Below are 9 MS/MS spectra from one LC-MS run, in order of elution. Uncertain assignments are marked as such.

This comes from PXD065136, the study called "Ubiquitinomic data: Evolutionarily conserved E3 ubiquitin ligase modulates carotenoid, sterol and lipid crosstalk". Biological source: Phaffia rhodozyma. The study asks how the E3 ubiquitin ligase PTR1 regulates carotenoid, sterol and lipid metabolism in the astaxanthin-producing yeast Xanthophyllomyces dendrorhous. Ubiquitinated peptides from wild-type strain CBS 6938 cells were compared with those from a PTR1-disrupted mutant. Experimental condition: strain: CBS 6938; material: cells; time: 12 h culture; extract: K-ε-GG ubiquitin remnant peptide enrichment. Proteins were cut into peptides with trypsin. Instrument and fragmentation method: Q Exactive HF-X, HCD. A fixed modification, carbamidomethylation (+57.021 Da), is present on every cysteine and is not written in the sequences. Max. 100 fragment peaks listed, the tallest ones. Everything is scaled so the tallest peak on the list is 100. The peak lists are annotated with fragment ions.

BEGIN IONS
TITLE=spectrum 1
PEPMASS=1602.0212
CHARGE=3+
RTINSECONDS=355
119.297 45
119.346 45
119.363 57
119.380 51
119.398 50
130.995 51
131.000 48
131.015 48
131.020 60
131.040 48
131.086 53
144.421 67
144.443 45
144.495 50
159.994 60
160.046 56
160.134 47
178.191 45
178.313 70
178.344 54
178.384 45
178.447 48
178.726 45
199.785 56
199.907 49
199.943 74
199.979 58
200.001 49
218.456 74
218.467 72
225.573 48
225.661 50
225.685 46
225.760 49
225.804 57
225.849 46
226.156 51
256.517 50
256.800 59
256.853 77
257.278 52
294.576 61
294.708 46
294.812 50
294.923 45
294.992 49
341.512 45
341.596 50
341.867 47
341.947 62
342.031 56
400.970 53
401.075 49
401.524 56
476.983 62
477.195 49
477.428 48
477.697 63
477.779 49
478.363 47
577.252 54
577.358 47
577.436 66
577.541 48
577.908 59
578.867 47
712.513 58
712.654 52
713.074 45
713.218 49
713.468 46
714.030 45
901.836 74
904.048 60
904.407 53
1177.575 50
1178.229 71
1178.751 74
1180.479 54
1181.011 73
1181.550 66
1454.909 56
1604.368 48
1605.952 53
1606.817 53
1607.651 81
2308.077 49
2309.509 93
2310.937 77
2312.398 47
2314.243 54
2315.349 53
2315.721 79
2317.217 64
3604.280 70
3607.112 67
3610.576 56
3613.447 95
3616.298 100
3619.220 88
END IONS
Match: no peptide assigned
Measured neutral mass: 4803.042 Da

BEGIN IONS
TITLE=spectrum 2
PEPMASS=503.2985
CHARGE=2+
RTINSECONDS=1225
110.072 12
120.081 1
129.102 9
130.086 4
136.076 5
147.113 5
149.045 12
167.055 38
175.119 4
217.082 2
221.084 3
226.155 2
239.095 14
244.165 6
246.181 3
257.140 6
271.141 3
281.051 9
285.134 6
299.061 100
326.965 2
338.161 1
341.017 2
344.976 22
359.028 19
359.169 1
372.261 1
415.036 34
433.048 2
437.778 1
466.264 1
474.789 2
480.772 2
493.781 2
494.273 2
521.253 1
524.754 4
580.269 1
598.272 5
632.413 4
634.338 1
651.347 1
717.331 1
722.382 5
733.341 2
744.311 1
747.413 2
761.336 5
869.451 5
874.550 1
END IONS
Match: unassigned
Measured neutral mass: 1004.582 Da
Several fragments fit a peptide of similar m/z: HFANAGYVK, charge 2, m/z 503.76; its peaks: 147.113 = y1, 246.181 = y2, 285.134 = b2, 466.264 = y4, 598.272 = b6, 651.347 = y6, 722.382 = y7, 761.336 = b7, 869.451 = y8

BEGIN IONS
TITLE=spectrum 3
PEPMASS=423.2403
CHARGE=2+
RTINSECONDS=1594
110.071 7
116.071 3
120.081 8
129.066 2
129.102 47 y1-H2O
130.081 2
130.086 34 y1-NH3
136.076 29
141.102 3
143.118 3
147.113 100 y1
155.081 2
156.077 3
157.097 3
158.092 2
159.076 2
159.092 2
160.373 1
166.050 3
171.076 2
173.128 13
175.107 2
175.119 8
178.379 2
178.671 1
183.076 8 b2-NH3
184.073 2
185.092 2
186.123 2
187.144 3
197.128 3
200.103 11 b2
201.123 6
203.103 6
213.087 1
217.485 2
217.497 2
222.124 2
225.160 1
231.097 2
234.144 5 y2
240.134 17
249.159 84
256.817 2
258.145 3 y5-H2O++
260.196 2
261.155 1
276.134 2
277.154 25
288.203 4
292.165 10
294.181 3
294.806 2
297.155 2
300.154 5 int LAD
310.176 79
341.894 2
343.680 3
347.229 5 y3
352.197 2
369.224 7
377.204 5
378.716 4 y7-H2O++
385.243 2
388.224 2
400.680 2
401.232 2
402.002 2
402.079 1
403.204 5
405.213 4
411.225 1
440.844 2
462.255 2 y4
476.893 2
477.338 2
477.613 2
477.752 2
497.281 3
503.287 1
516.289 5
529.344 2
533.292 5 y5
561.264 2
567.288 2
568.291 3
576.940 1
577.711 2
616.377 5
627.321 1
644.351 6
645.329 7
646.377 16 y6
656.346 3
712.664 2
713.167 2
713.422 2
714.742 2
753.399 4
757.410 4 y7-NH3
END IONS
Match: AQLADISK (strong, 95%)
Modified residues: none
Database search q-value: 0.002
Measured neutral mass: 844.466 Da
Order taken from the database: A1-Q2

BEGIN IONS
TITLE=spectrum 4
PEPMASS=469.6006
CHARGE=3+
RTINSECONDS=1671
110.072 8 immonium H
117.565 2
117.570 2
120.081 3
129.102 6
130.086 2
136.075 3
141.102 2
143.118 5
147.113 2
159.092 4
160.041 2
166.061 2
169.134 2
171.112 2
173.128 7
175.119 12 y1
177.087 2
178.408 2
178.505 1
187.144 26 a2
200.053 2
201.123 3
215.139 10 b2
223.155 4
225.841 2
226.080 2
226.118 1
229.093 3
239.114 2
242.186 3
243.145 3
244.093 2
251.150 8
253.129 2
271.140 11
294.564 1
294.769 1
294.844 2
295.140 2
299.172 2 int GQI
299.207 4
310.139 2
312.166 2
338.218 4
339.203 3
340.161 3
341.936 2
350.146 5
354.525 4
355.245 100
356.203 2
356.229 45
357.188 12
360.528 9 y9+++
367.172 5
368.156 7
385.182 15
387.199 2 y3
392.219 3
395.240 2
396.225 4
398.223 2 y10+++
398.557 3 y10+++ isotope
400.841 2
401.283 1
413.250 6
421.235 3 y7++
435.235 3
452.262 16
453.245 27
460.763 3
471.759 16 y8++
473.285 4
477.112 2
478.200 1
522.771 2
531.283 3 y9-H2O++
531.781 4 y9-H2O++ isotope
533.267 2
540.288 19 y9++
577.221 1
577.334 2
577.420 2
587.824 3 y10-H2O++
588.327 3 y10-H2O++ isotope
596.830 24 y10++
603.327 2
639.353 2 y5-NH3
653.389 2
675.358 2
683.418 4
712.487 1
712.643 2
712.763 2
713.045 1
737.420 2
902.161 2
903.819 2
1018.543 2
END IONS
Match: TIIHTGQIRPDR (strong, 90%)
Modified residues: none
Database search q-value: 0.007
Measured neutral mass: 1405.780 Da
Order taken from the database: T1-I2, G6-R9, P10-D11

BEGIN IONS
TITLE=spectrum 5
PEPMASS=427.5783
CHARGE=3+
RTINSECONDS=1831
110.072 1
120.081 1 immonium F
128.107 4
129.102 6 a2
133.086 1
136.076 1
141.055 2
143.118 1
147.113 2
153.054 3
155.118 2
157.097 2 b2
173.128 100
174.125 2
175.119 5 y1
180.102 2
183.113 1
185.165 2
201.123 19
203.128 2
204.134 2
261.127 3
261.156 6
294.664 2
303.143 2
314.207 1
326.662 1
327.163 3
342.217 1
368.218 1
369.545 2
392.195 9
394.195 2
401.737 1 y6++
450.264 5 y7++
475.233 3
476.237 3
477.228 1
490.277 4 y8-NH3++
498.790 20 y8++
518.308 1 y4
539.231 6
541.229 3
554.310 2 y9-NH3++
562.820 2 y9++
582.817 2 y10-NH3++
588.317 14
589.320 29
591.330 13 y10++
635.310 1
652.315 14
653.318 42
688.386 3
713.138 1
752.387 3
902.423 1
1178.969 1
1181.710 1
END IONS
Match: VGQPPQRPFVR (very strong, 98%)
Modified residues: none
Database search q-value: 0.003
Measured neutral mass: 1279.713 Da
Order taken from the database: Q6-R7, P8-V10
Another precursor seems to contribute: TVLM[+15.9949]MGGK, charge 2, m/z 426.72; its peaks: 147.113 = y1, 201.123 = b2, 204.134 = y2, 261.156 = y3, 314.207 = b3, 392.195 = y4, 539.231 = y5, 652.315 = y6

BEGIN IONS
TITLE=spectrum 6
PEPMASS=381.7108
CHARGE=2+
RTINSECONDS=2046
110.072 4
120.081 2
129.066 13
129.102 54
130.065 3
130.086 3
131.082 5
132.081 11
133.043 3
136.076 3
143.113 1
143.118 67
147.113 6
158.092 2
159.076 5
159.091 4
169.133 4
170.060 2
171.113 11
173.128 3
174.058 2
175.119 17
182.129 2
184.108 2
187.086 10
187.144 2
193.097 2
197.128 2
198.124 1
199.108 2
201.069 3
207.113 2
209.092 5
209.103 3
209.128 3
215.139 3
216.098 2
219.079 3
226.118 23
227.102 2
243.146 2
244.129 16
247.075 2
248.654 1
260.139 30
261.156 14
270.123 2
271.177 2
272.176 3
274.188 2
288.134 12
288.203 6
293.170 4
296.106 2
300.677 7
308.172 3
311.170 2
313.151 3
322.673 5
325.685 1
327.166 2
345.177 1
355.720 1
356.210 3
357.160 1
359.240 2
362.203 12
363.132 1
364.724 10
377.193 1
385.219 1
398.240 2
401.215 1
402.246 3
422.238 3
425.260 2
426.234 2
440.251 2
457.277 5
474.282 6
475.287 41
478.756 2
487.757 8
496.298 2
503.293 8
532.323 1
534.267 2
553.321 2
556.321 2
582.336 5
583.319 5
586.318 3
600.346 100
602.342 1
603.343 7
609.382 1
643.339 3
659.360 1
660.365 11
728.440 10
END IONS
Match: unknown
Measured neutral mass: 761.407 Da

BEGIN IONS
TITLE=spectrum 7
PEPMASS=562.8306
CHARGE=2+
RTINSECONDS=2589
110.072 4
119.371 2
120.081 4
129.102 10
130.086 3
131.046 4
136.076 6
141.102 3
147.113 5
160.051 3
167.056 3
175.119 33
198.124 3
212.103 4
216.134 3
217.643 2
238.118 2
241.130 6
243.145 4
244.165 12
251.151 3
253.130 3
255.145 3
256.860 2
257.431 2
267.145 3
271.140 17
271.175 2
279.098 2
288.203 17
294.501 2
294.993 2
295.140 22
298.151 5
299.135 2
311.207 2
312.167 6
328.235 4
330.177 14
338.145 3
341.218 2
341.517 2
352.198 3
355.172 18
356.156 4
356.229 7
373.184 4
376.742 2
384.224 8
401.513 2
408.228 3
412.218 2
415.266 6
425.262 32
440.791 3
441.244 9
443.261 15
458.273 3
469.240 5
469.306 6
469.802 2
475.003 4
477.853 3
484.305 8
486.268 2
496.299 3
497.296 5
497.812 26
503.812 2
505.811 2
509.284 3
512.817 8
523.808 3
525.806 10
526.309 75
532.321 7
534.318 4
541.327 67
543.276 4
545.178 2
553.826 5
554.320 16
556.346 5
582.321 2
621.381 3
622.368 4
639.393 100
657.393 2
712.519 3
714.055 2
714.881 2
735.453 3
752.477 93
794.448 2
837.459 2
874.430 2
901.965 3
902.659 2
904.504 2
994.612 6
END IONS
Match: unassigned
Measured neutral mass: 1123.647 Da

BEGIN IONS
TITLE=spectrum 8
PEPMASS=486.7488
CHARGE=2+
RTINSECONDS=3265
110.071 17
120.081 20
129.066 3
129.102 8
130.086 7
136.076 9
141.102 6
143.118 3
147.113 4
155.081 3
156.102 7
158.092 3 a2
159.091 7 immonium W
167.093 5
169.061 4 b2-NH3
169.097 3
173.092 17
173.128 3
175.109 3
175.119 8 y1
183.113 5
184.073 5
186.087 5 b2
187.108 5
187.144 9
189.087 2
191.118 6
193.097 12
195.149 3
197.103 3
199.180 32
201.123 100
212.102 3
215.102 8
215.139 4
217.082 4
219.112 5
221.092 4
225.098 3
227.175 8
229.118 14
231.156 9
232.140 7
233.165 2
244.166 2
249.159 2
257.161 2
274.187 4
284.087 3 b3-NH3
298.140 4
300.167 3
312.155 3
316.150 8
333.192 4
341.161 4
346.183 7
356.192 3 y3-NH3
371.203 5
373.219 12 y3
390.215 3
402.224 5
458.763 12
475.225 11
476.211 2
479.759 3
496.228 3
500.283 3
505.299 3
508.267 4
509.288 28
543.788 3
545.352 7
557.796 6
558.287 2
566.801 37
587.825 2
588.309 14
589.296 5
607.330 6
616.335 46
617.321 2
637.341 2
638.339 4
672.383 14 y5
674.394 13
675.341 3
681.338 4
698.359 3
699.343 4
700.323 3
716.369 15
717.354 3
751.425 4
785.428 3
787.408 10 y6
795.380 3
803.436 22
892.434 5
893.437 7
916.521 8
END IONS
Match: GQDWLPTR (weak, 40%)
Measured neutral mass: 971.483 Da

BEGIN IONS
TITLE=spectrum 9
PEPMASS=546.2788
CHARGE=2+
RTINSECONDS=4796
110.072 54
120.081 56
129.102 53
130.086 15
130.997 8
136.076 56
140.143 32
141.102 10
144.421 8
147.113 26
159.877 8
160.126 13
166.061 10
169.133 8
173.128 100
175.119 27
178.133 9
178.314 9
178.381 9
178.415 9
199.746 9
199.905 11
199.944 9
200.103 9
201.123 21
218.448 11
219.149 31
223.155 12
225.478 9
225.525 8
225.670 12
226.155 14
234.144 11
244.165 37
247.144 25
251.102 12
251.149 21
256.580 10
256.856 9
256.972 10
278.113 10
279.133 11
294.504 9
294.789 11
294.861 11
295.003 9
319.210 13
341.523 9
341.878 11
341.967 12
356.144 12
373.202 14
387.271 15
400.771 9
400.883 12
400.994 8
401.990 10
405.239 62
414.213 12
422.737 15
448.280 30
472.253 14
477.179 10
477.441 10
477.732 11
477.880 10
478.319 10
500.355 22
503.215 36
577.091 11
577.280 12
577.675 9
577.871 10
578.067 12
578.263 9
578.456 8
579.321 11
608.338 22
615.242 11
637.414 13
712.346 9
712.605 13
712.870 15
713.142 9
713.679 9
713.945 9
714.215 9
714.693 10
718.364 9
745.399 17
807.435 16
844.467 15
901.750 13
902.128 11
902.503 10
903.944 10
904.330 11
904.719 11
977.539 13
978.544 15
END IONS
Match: not identified
Measured neutral mass: 1090.543 Da